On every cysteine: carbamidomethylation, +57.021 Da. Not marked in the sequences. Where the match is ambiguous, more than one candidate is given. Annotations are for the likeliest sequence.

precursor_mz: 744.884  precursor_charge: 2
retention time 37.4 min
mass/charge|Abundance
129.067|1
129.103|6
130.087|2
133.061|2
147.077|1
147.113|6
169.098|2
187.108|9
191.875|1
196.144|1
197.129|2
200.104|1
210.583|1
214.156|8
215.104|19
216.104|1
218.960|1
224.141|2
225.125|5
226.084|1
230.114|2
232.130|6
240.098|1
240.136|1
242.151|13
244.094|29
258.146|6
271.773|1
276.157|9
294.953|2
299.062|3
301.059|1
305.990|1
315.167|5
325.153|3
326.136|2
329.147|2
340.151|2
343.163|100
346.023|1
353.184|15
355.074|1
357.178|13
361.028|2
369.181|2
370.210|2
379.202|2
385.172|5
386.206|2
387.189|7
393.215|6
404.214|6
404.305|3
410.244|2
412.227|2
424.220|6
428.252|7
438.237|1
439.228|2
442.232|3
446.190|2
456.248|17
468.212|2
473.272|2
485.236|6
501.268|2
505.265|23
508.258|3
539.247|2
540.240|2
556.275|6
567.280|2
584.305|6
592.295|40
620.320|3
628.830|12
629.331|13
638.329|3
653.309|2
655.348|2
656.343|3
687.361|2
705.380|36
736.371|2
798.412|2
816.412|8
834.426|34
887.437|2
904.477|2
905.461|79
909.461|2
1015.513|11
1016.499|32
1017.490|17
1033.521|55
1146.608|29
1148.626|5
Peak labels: y1-H2O at 129.10, y1-NH3 at 130.09, y1 at 147.11, a2 at 187.11, int(QA) at 200.10, int(QL-CO) at 214.16, b2 at 215.10, int(TQ) at 230.11, int(QL) at 242.15, int(DQ) at 244.09, y2-H2O at 258.15, y2 at 276.16, a3 at 315.17, b3-H2O at 325.15, b3-NH3 at 326.14, int(QAQ[+0.9840]) at 329.15, b3 at 343.16, int(DQL) at 357.18, int(QLQ) at 370.21, y3-H2O at 386.21, y3-NH3 at 387.19, y3 at 404.21, a4 at 428.25, b4-H2O at 438.24, int(LQAQ[+0.9840]) at 442.23, int(STQE) at 446.19, b4 at 456.25, int(DQLQ) at 485.24, y4 at 505.27, y9-H2O²⁺ at 508.26, b5-NH3 at 567.28, b5 at 584.31, y5 at 592.30, y11-H2O²⁺ at 628.83, y11-H2O²⁺+i at 629.33, b6 at 655.35, y6 at 705.38, prec-NH3²⁺ at 736.37, y7-H2O at 816.41, y7 at 834.43, y8 at 905.46, y9-H2O at 1015.51, y9-NH3 at 1016.50, y9 at 1033.52, y10 at 1146.61
Putative peptide: VDQLQAQ[+0.9840]LSTQEK
Estimated probability: 99%
Chemical formula: C62H105N17O25 | Monoisotopic mass: 1487.7468 Da | Intensity explained: 82% | Protein: Calcium-binding and coiled-coil domain-containing protein 2 (CALCOCO2, Q13137) | Location: 230-242

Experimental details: The sample analysed here came from Homo sapiens. Protease: trypsin. MS2 fragmentation method: HCD.